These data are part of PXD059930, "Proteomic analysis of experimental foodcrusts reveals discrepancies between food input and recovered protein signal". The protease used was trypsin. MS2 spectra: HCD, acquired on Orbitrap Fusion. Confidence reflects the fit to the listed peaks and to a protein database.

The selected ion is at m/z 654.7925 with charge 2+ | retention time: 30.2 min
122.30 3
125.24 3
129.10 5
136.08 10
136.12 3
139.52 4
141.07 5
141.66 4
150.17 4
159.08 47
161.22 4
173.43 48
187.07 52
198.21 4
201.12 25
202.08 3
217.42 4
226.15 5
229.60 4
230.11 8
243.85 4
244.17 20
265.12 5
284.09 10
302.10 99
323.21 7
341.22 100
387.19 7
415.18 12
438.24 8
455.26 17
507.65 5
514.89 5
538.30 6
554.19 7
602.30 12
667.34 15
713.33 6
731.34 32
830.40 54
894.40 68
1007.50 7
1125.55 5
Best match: DADIYEM(ox)NPPK [almost certain, 99%]
Mass error: +0.1 ppm
Share of listed intensity explained: 80%
Cleavages seen: 8 of 10
Precursor neutral mass: 1307.570 Da
Stretches of unproven order: D1-A2, P10-K11
Assignments:
m/z 129.10: y1-H2O
m/z 136.08: imm. Y
m/z 159.08: a2
m/z 187.07: b2
m/z 226.15: y2-H2O
m/z 244.17: y2
m/z 284.09: b3-H2O
m/z 302.10: b3
m/z 323.21: y3-H2O
m/z 341.22: y3
m/z 387.19: a4
m/z 415.18: b4
m/z 438.24: y4-NH3
m/z 455.26: y4
m/z 538.30: y5-CH4SO
m/z 554.19: int YEM(ox)N
m/z 602.30: y5
m/z 667.34: y6-CH4SO
m/z 713.33: y6-H2O
m/z 731.34: y6
m/z 830.40: y7-CH4SO
m/z 894.40: y7
m/z 1007.50: y8